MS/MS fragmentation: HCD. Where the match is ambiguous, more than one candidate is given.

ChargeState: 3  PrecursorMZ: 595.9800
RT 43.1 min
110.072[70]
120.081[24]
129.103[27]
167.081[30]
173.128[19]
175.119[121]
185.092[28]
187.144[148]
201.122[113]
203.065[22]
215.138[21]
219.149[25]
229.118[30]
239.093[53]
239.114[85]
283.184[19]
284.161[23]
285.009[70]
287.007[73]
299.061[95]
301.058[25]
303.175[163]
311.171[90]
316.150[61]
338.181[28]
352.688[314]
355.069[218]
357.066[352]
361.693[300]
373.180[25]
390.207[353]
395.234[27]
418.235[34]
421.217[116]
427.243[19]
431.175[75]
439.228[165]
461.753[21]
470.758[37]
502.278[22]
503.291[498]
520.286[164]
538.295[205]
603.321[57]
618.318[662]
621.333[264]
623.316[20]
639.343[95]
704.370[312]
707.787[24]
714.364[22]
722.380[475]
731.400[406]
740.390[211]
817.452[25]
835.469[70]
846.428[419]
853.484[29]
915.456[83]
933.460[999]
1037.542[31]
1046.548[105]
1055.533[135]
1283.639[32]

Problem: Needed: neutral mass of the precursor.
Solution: Take the m/z, subtract 1.00728, multiply what remains by 3, and you get 1784.918 Da.

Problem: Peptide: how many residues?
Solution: 17 residues.

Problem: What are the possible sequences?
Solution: HTVTVTTISDLDLSGAR
Probability correct: 0.99

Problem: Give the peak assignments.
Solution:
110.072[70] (immonium H)
120.081[24] (?)
129.103[27] (?)
167.081[30] (?)
173.128[19] (internal-TV-CO)
175.119[121] (y_1)
185.092[28] (?)
187.144[148] (internal-TI-CO)
201.122[113] (internal-TV)
203.065[22] (internal-SD)
215.138[21] (internal-TI)
219.149[25] (?)
229.118[30] (internal-DL)
239.093[53] (?)
239.114[85] (b_2)
283.184[19] (?)
284.161[23] (?)
285.009[70] (?)
287.007[73] (?)
299.061[95] (?)
301.058[25] (?)
303.175[163] (y_3)
311.171[90] (b_6-H2O++)
316.150[61] (internal-ISD)
338.181[28] (b_3)
352.688[314] (?)
355.069[218] (?)
357.066[352] (?)
361.693[300] (b_7-H2O++)
373.180[25] (y_4-NH3)
390.207[353] (y_4)
395.234[27] (?)
418.235[34] (b_8-H2O++)
421.217[116] (b_4-H2O)
427.243[19] (b_8++)
431.175[75] (internal-SDLD)
439.228[165] (b_4)
461.753[21] (b_9-H2O++)
470.758[37] (b_9++)
502.278[22] (?)
503.291[498] (y_5)
520.286[164] (b_5-H2O)
538.295[205] (b_5)
603.321[57] (?)
618.318[662] (y_6)
621.333[264] (b_6-H2O)
623.316[20] (?)
639.343[95] (b_6)
704.370[312] (?)
707.787[24] (?)
714.364[22] (?)
722.380[475] (b_7-H2O)
731.400[406] (y_7)
740.390[211] (b_7)
817.452[25] (?)
835.469[70] (b_8-H2O)
846.428[419] (y_8)
853.484[29] (b_8)
915.456[83] (y_9-H2O)
933.460[999] (y_9)
1037.542[31] (?)
1046.548[105] (y_10)
1055.533[135] (b_10)
1283.639[32] (b_12)

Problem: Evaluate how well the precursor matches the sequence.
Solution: Calc. m/z 595.9829, error -4.8 ppm.

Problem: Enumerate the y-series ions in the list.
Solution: y1, y3, y4, y5, y6, y7, y8, y9 and y10.

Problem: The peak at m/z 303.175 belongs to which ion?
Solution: The signal at m/z 303.175 is annotated y_3: the last 3 residues (GAR), charge 1+.